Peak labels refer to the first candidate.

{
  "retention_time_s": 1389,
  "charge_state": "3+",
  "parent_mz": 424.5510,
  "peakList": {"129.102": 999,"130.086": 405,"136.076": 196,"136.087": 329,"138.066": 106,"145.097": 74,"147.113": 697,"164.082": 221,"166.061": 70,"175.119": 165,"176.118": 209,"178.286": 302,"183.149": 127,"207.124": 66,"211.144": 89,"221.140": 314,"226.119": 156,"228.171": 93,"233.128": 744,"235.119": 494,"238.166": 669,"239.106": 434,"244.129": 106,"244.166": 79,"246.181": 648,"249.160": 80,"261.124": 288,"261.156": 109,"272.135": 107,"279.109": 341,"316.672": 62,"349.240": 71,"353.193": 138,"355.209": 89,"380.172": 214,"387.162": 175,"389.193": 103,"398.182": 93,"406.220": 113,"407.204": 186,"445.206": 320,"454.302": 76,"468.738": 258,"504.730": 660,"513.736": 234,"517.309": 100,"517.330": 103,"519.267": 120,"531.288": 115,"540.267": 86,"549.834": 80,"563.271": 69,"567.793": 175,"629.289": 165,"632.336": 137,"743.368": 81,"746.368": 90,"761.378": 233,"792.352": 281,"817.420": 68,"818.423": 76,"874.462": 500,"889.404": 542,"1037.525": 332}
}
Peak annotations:
129.10: y1-H2O
147.11: y1
504.73: b8-H2O²⁺
246.18: y2
874.46: y7
235.12: b2
130.09: y1-NH3
1037.53: y8
513.74: b8²⁺
761.38: y6
380.17: b3-H2O
136.08: Y immonium
567.79: y9²⁺
387.16: int(DRD)
632.34: y5
519.27: y8²⁺
517.31: y4
398.18: b3
228.17: y2-H2O
743.37: y6-H2O
563.27: b9²⁺
207.12: a2
316.67: y5²⁺
Top hit: HPYLEDRDVK (confidence 99%)
Modified residues: none; Monoisotopic mass: 1270.6306 Da; Error: +0.4 ppm; Share of listed intensity explained: 46%; Bond coverage: 8 of 9; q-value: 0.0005; Organism: Escherichia coli

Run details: Sample organism: Escherichia coli. The sample: run type: fraction series; strain: K12; material: affinity pull-down eluate from cell lysate; genotype: SPA-tagged rpoB; treatment: anti-FLAG pull-down, bait RpoB; extract: sulfo-SDA crosslinked tryptic peptides, peptide size exclusion fraction; fraction: SEC fraction 11. The digestion used trypsin. Source instrument: Orbitrap Fusion Lumos.